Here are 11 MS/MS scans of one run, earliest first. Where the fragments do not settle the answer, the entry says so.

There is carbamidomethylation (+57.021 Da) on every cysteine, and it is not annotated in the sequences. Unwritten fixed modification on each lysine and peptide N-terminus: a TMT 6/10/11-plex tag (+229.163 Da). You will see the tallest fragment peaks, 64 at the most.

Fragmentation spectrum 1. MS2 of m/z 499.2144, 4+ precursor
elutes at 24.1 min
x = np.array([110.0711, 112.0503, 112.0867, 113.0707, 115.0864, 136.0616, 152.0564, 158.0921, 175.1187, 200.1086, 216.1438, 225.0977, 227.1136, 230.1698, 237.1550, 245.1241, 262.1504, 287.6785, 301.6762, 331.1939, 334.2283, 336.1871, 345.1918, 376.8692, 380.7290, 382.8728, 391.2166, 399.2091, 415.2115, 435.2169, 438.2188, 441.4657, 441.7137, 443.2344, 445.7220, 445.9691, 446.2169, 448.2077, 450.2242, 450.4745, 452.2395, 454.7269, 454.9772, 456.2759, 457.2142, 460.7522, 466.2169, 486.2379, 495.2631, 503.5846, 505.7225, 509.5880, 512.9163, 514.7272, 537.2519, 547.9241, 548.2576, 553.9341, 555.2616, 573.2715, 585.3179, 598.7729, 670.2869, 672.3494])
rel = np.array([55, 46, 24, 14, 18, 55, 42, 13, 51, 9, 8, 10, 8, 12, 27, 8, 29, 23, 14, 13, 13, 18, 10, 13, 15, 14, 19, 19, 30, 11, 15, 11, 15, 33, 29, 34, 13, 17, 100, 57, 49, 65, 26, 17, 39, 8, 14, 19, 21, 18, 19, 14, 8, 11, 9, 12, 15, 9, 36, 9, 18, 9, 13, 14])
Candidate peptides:
#1 SRES[Phospho]VDS[Phospho]RDSSHSR	uncertain
#2 SRES[Phospho]VDSRDS[Phospho]SHSR	uncertain
#3 SRES[Phospho]VDSRDSS[Phospho]HSR	outside chance
The fragments leave the site open.
Organism: Homo sapiens; Observed mass: 1992.828 Da
Fragment ions, taking the likeliest candidate:
Imm-H 110.0711
y1 175.1187
y8-H3PO4^2 457.2142
y5-H2O 555.2616
b6-H3PO4^2 443.2344
y2 262.1504
b2^2 237.1550
Imm-R-NH3 112.0867
y4 486.2379
y3 399.2091
b4-H3PO4^2 336.1871
b3-NH3 585.3179
b2-NH3 456.2759
b3^2 301.6762
y6-H2O 670.2869
y1-NH3 158.0921
cleaved tag 230.1698
y9-H3PO4^2 514.7272
y3^2 200.1086
y5 573.2715
y2-NH3 245.1241

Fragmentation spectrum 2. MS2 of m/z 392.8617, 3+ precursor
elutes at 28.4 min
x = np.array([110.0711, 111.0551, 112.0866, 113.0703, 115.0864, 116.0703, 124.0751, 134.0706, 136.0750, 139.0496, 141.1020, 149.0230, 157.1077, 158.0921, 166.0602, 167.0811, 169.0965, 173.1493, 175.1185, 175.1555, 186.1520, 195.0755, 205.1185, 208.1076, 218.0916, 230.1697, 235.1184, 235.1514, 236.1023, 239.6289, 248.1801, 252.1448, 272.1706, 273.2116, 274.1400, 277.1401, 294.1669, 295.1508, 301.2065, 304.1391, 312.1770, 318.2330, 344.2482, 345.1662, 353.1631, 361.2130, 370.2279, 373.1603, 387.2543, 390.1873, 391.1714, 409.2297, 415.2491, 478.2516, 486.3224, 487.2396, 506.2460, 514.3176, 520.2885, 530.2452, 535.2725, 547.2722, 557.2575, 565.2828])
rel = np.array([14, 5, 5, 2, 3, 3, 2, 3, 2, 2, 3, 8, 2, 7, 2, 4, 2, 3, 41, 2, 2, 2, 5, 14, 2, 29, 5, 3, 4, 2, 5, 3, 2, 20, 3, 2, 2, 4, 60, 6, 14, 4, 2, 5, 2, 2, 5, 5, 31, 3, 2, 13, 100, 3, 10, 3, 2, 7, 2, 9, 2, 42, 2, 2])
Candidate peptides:
#1 ANVSS[Phospho]PHR	probable
Monoisotopic mass: 1175.5651 Da; Explained intensity: 67%; Organism: Homo sapiens; Observed mass: 1175.563 Da
Fragment ions:
b2 415.2491
b1 301.2065
y1 175.1185
a2 387.2543
cleaved tag 230.1697
a1 273.2116
y2 312.1770
Imm-H 110.0711
y3 409.2297
a3 486.3224
y1-NH3 158.0921
b3 514.3176
Imm-R-NH3 112.0866
y3^2 205.1185
int. PH 235.1184
y2-NH3 295.1508
y4-H3PO4 478.2516
y1-H2O 157.1077
y2-H2O 294.1669
y4-H3PO4^2 239.6289
y5-H3PO4 565.2828

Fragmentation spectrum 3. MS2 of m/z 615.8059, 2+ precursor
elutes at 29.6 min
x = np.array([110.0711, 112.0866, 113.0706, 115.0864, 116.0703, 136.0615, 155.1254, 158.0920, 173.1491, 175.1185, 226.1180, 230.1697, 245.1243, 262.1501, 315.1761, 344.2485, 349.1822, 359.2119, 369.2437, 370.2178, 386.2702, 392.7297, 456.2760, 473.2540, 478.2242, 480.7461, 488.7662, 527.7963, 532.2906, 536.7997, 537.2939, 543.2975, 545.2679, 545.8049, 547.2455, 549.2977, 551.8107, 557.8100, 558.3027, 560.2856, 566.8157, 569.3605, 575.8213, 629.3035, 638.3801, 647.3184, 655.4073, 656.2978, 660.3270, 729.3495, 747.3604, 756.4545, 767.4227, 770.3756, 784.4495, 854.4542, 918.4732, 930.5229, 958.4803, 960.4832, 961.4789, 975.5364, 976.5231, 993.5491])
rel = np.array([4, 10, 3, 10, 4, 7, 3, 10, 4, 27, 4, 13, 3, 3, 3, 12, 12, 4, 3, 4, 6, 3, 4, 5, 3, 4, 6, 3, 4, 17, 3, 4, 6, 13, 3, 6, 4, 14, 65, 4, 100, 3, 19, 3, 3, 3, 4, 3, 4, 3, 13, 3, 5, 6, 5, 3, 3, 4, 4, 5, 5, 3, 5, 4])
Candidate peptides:
#1 RSIS[Phospho]ESSR	secure
Monoisotopic mass: 1229.5968 Da; Explained intensity: 42%; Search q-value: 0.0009; Organism: Homo sapiens; Observed mass: 1229.597 Da
Fragment ions:
precursor-H3PO4^2 566.8157
y1 175.1185
y7-H3PO4 747.3604
cleaved tag 230.1697
y3 349.1822
Imm-R-NH3 112.0866
y1-NH3 158.0920
b1 386.2702
b5-H3PO4 784.4495
b2-NH3 456.2760
b4-H3PO4 655.4073
y6-H3PO4 660.3270
y2 262.1501
y5-H3PO4 547.2455
b3-NH3 569.3605
b5-H3PO4^2 392.7297
y2-NH3 245.1243
y4 478.2242

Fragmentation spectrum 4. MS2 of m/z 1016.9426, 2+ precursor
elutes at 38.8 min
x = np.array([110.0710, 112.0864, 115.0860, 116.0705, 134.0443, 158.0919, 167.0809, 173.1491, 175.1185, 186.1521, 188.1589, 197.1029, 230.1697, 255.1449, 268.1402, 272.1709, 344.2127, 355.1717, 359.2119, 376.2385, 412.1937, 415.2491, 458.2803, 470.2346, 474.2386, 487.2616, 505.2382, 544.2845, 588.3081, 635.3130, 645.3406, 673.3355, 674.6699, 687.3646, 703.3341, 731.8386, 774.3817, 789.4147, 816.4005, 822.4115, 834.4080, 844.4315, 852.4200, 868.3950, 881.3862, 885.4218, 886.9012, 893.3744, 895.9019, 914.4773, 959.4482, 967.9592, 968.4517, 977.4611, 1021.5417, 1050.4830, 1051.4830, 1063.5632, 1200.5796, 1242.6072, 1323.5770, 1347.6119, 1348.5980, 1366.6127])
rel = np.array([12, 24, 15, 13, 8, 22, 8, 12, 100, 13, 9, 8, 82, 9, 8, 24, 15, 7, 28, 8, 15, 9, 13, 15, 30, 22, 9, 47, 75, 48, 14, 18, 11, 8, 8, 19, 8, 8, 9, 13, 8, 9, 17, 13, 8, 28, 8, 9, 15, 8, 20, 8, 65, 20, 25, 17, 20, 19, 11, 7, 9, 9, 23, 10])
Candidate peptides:
#1 EDGRES[Phospho]PSYDTPSQR	secure
Monoisotopic mass: 2031.8738 Da; Explained intensity: 41%; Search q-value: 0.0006; Organism: Homo sapiens; Observed mass: 2031.871 Da
Fragment ions:
y1 175.1185
cleaved tag 230.1697
y5 588.3081
b2 474.2386
b6-H3PO4 885.4218
b1 359.2119
Imm-R-NH3 112.0864
y1-NH3 158.0919
y4 487.2616
y9 isotope 1051.4830
y9 1050.4830
y4-NH3 470.2346
b5 816.4005
precursor-H3PO4^2 967.9592
b4 687.3646
y6 703.3341

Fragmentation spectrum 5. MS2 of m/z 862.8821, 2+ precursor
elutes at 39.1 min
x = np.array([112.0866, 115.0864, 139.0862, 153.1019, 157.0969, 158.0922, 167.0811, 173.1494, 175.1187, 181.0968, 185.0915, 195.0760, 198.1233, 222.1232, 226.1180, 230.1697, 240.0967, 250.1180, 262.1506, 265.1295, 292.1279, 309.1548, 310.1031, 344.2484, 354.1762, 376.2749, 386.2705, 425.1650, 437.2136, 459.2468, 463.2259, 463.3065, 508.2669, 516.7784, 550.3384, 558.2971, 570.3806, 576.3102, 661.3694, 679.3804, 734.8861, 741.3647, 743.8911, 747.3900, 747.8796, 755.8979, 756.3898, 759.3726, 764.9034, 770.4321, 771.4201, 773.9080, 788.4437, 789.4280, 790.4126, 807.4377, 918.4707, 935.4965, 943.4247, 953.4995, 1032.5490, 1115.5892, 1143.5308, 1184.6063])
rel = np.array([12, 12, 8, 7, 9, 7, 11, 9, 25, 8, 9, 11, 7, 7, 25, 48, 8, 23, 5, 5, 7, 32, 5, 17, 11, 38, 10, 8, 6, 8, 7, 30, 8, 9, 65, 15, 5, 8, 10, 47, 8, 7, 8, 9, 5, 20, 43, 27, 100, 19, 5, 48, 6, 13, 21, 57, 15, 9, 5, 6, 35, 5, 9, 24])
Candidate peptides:
#1 RTVS[Phospho]DNS[Phospho]LSNSR	uncertain
#2 RT[Phospho]VSDNS[Phospho]LSNSR	outside chance
The fragments leave the site open.
Observed mass: 1723.750 Da
Fragment ions, taking the likeliest candidate:
cleaved tag 230.1697
y7-H3PO4 759.3726
y1 175.1187
b5-H3PO4 770.4321
y5-H2O 558.2971
Imm-R-NH3 112.0866
b1 386.2705
y5 576.3102
y1-NH3 158.0922
y4 463.2259
y2 262.1506

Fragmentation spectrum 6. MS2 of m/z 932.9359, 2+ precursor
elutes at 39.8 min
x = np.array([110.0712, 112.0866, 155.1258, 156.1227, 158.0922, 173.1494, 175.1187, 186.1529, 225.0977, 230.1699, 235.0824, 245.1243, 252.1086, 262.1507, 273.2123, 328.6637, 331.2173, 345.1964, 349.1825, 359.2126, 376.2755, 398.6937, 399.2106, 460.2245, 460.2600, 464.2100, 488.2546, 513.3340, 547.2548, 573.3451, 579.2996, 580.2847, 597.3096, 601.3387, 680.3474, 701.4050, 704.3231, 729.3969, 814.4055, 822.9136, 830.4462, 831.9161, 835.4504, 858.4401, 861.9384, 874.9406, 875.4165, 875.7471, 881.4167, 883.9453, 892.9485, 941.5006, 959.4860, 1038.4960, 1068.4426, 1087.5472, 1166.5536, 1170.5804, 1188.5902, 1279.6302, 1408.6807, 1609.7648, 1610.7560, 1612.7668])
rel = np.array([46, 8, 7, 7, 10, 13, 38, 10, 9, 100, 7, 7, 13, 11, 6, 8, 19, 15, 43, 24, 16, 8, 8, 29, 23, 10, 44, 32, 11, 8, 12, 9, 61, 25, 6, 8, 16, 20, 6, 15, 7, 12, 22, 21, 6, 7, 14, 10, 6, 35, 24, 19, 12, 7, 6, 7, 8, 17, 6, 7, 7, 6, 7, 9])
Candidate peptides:
#1 EEIQETQT[Phospho]PTHSR	secure
Monoisotopic mass: 1863.8567 Da; Explained intensity: 59%; Organism: Homo sapiens; Observed mass: 1863.857 Da
Fragment ions:
cleaved tag 230.1699
y5 597.3096
Imm-H 110.0712
b2 488.2546
y1 175.1187
precursor-H3PO4^2 883.9453
b3 601.3387
b1 359.2126
a2 460.2600
b5 858.4401
b4 729.3969
a1 331.2173
b8-H3PO4 1170.5804
b6 959.4860
y5-H2O 579.2996
y2 262.1507
y1-NH3 158.0922
int. HS 225.0977
y5-NH3 580.2847
Imm-R-NH3 112.0866
y3 399.2106
a3 573.3451
y10-H3PO4 1166.5536
a4 701.4050
y12-H3PO4 1408.6807
b7 1087.5472
y11-H3PO4 1279.6302
y9-H3PO4 1038.4960
y2-NH3 245.1243
a5 830.4462
y6-H3PO4 680.3474

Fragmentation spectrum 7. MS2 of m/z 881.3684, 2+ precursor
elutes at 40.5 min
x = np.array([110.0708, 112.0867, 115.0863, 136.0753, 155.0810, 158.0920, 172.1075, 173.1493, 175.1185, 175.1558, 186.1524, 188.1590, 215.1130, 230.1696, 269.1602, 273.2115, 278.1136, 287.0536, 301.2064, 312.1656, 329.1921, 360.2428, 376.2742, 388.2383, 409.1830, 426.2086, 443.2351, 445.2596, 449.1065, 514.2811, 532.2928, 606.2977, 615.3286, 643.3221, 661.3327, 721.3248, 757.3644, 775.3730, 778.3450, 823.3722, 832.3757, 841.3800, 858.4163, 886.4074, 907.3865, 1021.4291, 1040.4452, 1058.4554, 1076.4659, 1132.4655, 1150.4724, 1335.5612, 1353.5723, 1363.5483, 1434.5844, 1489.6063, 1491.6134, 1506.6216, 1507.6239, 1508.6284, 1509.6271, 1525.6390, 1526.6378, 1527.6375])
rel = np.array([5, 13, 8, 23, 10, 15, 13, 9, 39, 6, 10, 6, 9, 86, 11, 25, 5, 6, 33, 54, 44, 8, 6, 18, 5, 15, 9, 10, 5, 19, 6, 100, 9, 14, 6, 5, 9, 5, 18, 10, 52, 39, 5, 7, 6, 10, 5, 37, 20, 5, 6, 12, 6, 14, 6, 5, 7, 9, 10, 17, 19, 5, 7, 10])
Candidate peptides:
#1 ASGS[Phospho]ENEGDYNPGR	secure
Monoisotopic mass: 1760.7206 Da; Explained intensity: 71%; Organism: Homo sapiens; Observed mass: 1760.722 Da
Fragment ions:
y5 606.2977
cleaved tag 230.1696
y3-NH3 312.1656
precursor-H3PO4^2 832.3757
y3 329.1921
y1 175.1185
b9-H3PO4 1058.4554
b1 301.2064
a1 273.2115
Imm-Y 136.0753
b4-H3PO4 514.2811
b2 388.2383
y7 778.3450
y4-NH3 426.2086
y1-NH3 158.0920
b5-H3PO4 643.3221
y13-H3PO4 1363.5483
Imm-R-NH3 112.0867
b11-H3PO4 1335.5612
b3 445.2596
y9 1021.4291
int. PG 155.0810
y2-NH3 215.1130
y4 443.2351
b6-H3PO4 757.3644
a2 360.2428
b7-H3PO4 886.4074
y8 907.3865
y10 1150.4724
y6 721.3248
y10-H2O 1132.4655
int. YN 278.1136

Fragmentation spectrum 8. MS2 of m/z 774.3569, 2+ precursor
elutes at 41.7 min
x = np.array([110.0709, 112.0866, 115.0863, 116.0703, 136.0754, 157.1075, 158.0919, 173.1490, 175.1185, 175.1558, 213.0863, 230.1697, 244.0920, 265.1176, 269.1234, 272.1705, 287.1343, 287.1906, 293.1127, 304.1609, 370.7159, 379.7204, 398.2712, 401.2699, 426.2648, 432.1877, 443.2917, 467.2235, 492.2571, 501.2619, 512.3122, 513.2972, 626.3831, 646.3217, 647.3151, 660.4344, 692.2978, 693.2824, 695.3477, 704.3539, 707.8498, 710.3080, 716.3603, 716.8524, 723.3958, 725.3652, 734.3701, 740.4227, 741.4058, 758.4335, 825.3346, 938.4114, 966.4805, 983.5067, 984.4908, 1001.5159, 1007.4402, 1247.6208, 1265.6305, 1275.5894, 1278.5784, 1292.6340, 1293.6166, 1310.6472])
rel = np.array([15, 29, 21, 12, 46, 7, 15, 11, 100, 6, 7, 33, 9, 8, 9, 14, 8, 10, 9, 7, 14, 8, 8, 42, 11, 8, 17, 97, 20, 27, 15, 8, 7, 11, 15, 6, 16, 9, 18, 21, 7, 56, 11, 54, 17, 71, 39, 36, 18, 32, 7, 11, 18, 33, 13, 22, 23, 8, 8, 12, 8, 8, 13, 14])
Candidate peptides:
#1 GRS[Phospho]IDQDYER	secure
Monoisotopic mass: 1546.6980 Da; Explained intensity: 56%; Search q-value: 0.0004; Organism: Homo sapiens; Observed mass: 1546.699 Da
Fragment ions:
y1 175.1185
y3 467.2235
precursor-H3PO4^2 725.3652
y5 710.3080
Imm-Y 136.0754
b5-H3PO4 740.4227
cleaved tag 230.1697
b7-H3PO4 983.5067
Imm-R-NH3 112.0866
y8-H3PO4 1007.4402
b7-H3PO4^2 492.2571
b2 443.2917
y5-H2O 692.2978
b3-H3PO4 512.3122
y1-NH3 158.0919
b5-H3PO4^2 370.7159
b2-NH3 426.2648
y7 938.4114
b1 287.1906
int. DQ 244.0920
int. YE 293.1127
y5-NH3 693.2824
y2-NH3 287.1343
int. YE-CO 265.1176
y2 304.1609
y1-H2O 157.1075
y6 825.3346

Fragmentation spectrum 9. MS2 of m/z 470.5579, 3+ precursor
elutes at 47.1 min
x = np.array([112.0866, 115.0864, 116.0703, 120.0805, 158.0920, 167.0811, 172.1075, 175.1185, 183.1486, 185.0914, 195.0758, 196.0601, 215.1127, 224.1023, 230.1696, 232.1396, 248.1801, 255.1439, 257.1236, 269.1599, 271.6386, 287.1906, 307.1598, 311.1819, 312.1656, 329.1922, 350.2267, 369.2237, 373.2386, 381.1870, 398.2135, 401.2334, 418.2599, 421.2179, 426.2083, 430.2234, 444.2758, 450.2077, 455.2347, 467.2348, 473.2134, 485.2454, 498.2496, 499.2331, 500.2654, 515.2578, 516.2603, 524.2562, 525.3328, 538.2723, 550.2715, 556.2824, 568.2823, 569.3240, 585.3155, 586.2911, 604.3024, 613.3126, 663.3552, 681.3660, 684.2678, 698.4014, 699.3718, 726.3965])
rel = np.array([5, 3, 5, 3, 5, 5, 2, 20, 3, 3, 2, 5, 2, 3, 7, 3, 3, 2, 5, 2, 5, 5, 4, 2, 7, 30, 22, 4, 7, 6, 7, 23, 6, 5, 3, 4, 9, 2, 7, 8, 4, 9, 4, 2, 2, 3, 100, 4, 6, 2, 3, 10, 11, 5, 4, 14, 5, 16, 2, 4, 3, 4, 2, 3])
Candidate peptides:
#1 GNDPLTSS[Phospho]PGR	probable
Monoisotopic mass: 1408.6551 Da; Explained intensity: 59%; Organism: Homo sapiens; Observed mass: 1408.652 Da
Fragment ions:
b3 516.2603
y3 329.1922
b2 401.2334
y1 175.1185
b4 613.3126
y6-H3PO4 586.2911
y5-H3PO4 485.2454
a2 373.2386
y3-NH3 312.1656
cleaved tag 230.1696
y4-H3PO4 398.2135
b1 287.1906
Imm-R-NH3 112.0866
y1-NH3 158.0920
b3-H2O 498.2496
a5 698.4014
a4 585.3155
b5 726.3965
y2 232.1396
y6 684.2678
b3-NH3 499.2331
y7-H3PO4 699.3718
y2-NH3 215.1127
y3-H2O 311.1819

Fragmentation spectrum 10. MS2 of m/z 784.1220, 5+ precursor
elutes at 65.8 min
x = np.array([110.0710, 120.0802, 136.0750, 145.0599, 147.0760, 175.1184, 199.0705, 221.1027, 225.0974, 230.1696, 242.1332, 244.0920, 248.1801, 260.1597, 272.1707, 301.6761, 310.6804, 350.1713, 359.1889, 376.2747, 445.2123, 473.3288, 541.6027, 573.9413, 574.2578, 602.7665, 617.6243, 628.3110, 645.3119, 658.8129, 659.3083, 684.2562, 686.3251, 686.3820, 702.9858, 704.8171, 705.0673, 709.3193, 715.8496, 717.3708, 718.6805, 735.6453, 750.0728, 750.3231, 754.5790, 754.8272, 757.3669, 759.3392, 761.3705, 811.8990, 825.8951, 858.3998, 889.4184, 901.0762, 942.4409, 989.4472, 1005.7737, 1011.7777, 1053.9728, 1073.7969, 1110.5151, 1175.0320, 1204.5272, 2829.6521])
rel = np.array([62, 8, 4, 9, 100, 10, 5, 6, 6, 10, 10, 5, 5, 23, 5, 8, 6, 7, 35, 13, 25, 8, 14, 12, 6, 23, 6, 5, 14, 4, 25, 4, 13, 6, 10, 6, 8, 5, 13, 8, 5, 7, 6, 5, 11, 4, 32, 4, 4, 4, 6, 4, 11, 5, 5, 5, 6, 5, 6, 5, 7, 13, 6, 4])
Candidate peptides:
#1 TRDDGDEEGLLT[Phospho]HS[Phospho]EEELEHSQDTDADDGALQ	outside chance
#2 TRDDGDEEGLLT[Phospho]HSEEELEHS[Phospho]QDTDADDGALQ	outside chance
#3 TRDDGDEEGLLT[Phospho]HSEEELEHSQDT[Phospho]DADDGALQ	outside chance
The fragments leave the site open.
Organism: Homo sapiens; Observed mass: 3915.574 Da
Fragment ions, taking the likeliest candidate:
y1 147.0760
Imm-H 110.0710
b4^2 359.1889
b5-NH3 757.3669
b6^2 445.2123
b10^2 659.3083
b9^2 602.7665
y2 260.1597
b11^2 715.8496
b6 889.4184
cleaved tag 230.1696
b4 717.3708
b3^2 301.6761
b13-H3PO4^2 825.8951
b9 1204.5272
b8^2 574.2578
int. HS 225.0974
int. QD 244.0920

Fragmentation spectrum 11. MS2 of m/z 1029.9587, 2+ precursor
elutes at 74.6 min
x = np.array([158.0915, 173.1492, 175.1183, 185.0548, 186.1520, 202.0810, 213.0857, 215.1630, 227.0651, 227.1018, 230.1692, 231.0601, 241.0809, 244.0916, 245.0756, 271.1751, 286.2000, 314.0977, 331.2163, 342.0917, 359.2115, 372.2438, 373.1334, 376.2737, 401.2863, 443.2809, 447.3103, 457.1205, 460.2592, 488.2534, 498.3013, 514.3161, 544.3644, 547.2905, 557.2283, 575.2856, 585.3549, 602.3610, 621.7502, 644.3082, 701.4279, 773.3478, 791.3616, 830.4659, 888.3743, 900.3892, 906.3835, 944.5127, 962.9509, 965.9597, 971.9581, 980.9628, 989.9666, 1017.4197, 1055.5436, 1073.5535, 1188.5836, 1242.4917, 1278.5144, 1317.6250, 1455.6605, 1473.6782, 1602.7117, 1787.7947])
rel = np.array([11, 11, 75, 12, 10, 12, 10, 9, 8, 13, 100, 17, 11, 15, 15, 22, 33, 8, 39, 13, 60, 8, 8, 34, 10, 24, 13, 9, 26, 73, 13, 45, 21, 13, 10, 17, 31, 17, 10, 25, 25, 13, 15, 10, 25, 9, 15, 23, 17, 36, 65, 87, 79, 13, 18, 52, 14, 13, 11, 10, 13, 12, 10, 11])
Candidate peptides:
#1 EESS[Phospho]EDENEVSNILR	secure
Monoisotopic mass: 2057.8993 Da; Explained intensity: 58%; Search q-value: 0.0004; Organism: Homo sapiens; Observed mass: 2057.903 Da
Fragment ions:
cleaved tag 230.1692
precursor-H3PO4^2 980.9628
y1 175.1183
b2 488.2534
b1 359.2115
y9 1073.5535
a1 331.2163
a2 460.2592
b6-H3PO4 888.3743
y6 701.4279
b4-H3PO4 644.3082
y8 944.5127
y2-NH3 271.1751
y9-H2O 1055.5436
y5 602.3610
b3 575.2856
int. ED 245.0756
int. EN 244.0916
y10 1188.5836
b7-H3PO4 1017.4197
b5-H3PO4 773.3478
y4-NH3 498.3013
a3 547.2905
y13-H3PO4 1473.6782
int. SN 202.0810
y1-NH3 158.0915
y11 1317.6250
y3 401.2863
y7 830.4659
y14-H3PO4 1602.7117
int. ED-H2O 227.0651
int. ENE 373.1334

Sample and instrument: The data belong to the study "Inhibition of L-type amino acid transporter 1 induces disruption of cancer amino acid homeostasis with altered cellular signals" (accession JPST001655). The material is from Homo sapiens. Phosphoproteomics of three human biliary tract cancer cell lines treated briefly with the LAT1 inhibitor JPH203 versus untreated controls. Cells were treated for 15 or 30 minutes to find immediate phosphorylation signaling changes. Experimental condition: material: biliary tract cancer cells; strain: KKU-100; time: 15 min; extract: Fe(III)-IMAC phosphopeptide enrichment. Enzymatic digestion was performed using trypsin. The instrument was Q Exactive.